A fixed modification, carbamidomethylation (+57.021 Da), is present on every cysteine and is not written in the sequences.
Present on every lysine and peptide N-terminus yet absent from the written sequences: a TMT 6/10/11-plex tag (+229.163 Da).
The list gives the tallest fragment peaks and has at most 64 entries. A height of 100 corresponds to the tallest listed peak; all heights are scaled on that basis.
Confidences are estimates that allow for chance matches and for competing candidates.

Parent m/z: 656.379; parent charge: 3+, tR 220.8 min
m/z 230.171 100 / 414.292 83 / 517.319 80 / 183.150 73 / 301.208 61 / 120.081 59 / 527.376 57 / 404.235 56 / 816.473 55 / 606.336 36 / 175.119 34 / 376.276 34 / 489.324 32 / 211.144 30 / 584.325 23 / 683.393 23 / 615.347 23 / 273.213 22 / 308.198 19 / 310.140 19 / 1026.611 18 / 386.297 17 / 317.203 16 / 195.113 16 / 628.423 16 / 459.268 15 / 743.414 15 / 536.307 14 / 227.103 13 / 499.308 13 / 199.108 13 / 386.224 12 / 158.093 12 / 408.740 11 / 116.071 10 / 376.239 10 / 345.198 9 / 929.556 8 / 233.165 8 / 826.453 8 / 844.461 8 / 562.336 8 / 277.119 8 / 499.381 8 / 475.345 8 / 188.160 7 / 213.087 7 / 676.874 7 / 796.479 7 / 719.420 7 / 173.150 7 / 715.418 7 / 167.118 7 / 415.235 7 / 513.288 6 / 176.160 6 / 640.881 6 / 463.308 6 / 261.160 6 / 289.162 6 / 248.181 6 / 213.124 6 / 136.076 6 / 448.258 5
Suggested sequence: SSLPETPPLPLFGIGGR
Estimated confidence: 0.99
Competing matches: none
PTMs: only the fixed ones | Calculated monoisotopic mass: 1966.1091 Da | Share of listed intensity explained: 49% | Source protein: ATP synthase O subunit mitochondrial (EMIHUDRAFT_456269, R1D9U1) | Neutral mass: 1966.115 Da
Explained peaks: [(175.119, "y1+"), (289.162, "y3+"), (459.268, "y5+"), (606.336, "y6+"), (719.420, "y7+"), (816.473, "y8+"), (408.740, "y8++"), (929.556, "y9+"), (1026.611, "y10+"), (562.336, "y11++"), (317.203, "b1+"), (404.235, "b2+"), (517.319, "b3+"), (743.414, "b5+"), (844.461, "b6+"), (158.093, "y1-NH3+"), (386.224, "b2-H2O+"), (499.308, "b3-H2O+"), (826.453, "b6-H2O+"), (376.239, "a2+"), (489.324, "a3+"), (715.418, "a5+"), (308.198, "PPL internal"), (415.235, "PLFG internal"), (120.081, "F immonium"), (230.171, "intact tag")]

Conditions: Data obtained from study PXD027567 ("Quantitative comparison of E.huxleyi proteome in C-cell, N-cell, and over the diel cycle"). The biological source of the sample is Emiliania huxleyi. The protease here was trypsin. The mass spectrometer used was Q Exactive HF, with HCD as the fragmentation method.